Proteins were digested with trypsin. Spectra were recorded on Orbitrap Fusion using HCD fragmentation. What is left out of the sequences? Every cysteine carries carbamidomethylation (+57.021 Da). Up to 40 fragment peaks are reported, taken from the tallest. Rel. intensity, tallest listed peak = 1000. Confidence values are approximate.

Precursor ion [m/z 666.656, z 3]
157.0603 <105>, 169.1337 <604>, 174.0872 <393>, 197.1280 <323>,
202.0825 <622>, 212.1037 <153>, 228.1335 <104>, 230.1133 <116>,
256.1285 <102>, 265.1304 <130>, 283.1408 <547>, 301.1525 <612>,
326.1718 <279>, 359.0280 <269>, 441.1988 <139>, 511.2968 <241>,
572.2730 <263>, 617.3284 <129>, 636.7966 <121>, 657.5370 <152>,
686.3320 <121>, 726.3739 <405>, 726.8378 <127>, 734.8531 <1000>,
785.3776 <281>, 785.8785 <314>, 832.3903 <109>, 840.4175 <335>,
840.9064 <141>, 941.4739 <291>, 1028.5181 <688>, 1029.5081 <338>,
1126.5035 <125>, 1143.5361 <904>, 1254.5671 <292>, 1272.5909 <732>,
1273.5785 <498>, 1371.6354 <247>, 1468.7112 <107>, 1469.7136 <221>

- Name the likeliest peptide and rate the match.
  #1 NSVQTPVEN[+0.9840]STNSQHQVK	fairly high

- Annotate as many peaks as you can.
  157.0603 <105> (?), 169.1337 <604> (internal-PV-CO), 174.0872 <393> (a2), 197.1280 <323> (internal-PV),
202.0825 <622> (b2), 212.1037 <153> (internal-QT-H2O), 228.1335 <104> (internal-VQ), 230.1133 <116> (internal-QT),
256.1285 <102> (?), 265.1304 <130> (?), 283.1408 <547> (b3-H2O), 301.1525 <612> (b3),
326.1718 <279> (internal-PVE), 359.0280 <269> (?), 441.1988 <139> (internal-PVEN[+0.9840]), 511.2968 <241> (y4),
572.2730 <263> (y10++), 617.3284 <129> (?), 636.7966 <121> (y11++), 657.5370 <152> (?),
686.3320 <121> (y12++), 726.3739 <405> (b7), 726.8378 <127> (?), 734.8531 <1000> (y13++),
785.3776 <281> (y14++), 785.8785 <314> (y14++ M+1), 832.3903 <109> (?), 840.4175 <335> (y7),
840.9064 <141> (y15-NH3++), 941.4739 <291> (y8), 1028.5181 <688> (y9), 1029.5081 <338> (?),
1126.5035 <125> (y10-NH3), 1143.5361 <904> (y10), 1254.5671 <292> (b12-H2O), 1272.5909 <732> (b12),
1273.5785 <498> (?), 1371.6354 <247> (y12), 1468.7112 <107> (y13), 1469.7136 <221> (?)

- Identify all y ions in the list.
  y4, y7, y8, y9, y10, y11, y12, y13 and y14.

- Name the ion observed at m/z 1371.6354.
  The peak at m/z 1371.6354 belongs to y12, i.e. the last 12 residues (VENSTNSQHQVK), charge 1+.

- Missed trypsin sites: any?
  None.